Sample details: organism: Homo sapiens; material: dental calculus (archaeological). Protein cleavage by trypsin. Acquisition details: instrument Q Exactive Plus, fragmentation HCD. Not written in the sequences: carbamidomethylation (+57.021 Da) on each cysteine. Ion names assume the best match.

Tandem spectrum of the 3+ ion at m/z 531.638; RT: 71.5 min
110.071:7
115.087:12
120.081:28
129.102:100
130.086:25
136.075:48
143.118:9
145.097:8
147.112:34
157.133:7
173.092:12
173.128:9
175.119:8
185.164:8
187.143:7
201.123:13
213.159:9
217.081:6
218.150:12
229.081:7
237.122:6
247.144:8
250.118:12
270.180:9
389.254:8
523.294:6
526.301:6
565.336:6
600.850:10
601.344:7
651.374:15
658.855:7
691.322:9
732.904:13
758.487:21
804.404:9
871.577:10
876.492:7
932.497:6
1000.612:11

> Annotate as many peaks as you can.
147.11 (y1 +K), 218.15 (y2 +A), 758.49 (y7), 871.58 (y8 +I), 1000.61 (y9 +E), 565.34 (y10²⁺ +Q(deam)), 600.85 (y11²⁺ +A), 651.37 (y12²⁺ +T), 732.90 (y13²⁺ +Y), 129.10 (y1-H2O), 130.09 (y1-NH3), 201.12 (y2-NH3), 136.08 (immonium Y)

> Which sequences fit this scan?
KYTAQ(deam)EISARILAK
Assignment confidence: 98%

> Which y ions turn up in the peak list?
y1, y2, y7, y8, y9, y10, y11, y12 and y13.

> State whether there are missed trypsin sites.
Cleavage was missed after K1 and R10, for a total of 2.

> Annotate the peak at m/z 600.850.
The signal at m/z 600.850 is annotated y11²⁺: the last 11 residues (AQEISARILAK), charge 2+.